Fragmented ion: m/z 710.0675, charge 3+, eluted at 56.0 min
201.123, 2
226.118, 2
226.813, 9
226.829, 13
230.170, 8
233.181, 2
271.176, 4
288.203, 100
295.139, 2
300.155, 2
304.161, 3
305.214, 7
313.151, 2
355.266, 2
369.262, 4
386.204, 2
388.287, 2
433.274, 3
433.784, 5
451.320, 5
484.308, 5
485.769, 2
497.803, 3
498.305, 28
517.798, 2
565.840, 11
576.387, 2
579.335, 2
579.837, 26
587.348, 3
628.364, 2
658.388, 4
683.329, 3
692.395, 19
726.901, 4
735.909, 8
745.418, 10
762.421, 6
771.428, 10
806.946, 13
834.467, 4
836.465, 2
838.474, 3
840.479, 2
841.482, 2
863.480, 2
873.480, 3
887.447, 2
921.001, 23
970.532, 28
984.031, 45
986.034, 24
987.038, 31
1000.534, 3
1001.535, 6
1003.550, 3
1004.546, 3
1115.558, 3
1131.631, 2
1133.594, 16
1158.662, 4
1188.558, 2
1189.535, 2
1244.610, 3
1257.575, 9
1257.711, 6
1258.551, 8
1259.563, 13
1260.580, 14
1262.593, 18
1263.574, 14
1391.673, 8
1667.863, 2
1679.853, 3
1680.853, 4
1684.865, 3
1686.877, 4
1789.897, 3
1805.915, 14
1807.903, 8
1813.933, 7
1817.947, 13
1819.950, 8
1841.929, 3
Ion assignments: 288.203 y2 | 587.348 y5 | 658.388 y6 | 745.418 y7 | 873.480 y8 | 970.532 y9 | 485.769 y9++ | 1133.594 y10 | 1391.673 y12 | 369.262 b1++ | 433.784 b2++ | 498.305 b3++ | 1158.662 b4 | 579.837 b4++ | 628.364 b5++ | 692.395 b6++ | 735.909 b7++ | 771.428 b8++ | 806.946 b9++ | 863.480 b10++ | 921.001 b11++ | 271.176 y2-NH3 | 386.204 y3-NH3 | 726.901 b7-H2O++ | 762.421 b8-H2O++ | 226.118 int. PQ | 295.139 int. PQS-H2O | 300.155 int. AID | 313.151 int. PQS | 305.214 tag ion
Proposed peptide: [TMTpro]-K[TMTpro]EEYPQSAAIDLR
Confidence: high
Molecular formula: C82[13C]14H156N20[15N]4O29; Monoisotopic mass: 2127.1821 Da; Bonds covered: 11 of 12; Observed mass: 2127.181 Da; Specificity: one end was not made by the enzyme; Residues the ladder does not order: L12-R13

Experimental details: Enzymatic digestion was performed using trypsin. What were the spectra measured on? Orbitrap Fusion Lumos.